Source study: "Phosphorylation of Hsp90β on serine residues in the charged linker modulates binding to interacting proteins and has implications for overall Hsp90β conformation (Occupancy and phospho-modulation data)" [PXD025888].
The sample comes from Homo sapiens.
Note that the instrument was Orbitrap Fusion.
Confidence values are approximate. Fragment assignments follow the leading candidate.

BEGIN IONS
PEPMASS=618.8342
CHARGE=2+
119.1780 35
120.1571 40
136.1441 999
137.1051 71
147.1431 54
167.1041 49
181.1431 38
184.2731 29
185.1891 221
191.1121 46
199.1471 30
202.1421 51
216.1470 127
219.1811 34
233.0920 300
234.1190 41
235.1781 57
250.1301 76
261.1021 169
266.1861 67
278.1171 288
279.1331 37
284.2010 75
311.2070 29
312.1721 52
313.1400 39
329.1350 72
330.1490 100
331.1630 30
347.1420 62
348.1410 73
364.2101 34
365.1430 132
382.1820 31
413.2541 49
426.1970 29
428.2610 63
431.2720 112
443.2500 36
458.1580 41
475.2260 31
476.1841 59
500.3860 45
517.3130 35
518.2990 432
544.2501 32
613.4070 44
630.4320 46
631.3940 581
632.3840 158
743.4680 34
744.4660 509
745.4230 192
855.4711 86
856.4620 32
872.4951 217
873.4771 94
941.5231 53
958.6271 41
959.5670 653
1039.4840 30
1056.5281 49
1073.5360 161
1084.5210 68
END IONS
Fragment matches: y2 +VR(+10) (284.2010) | y3 +F (431.2720) | y4 +S (518.2990) | y5 +L (631.3940) | y6 +L (744.4660) | y8 +SQ (959.5670) | b2 +YN (278.1171) | b3 +S (365.1430) | y2-H2O (266.1861) | y3-H2O (413.2541) | y7-NH3 (855.4711) | y7-NH3^2 (428.2610) | y8-H2O (941.5231) | b3-H2O (347.1420) | b4-NH3 (476.1841) | a2 (250.1301) | int NSQ (330.1490) | y7-NH3 13C (856.4620)
Top hit: YNSQLLSFVR(+10)
Est. probability: 99%
Lower-ranked matches: n/a
Mods: a heavy SILAC label on R10 | Chemical formula: C50[13C]6H87N11[15N]4O16 | Theoretical neutral mass: 1235.6538 Da | Error: +0.0 ppm | Intensity explained: 45% | Protein match: Transferrin receptor protein 1 (TFRC, P02786) | Protein positions: 614-623 | Species: Homo sapiens | Precursor neutral mass: 1235.654 Da | Order not fixed by the main ion series: Y1-N2, V9-R10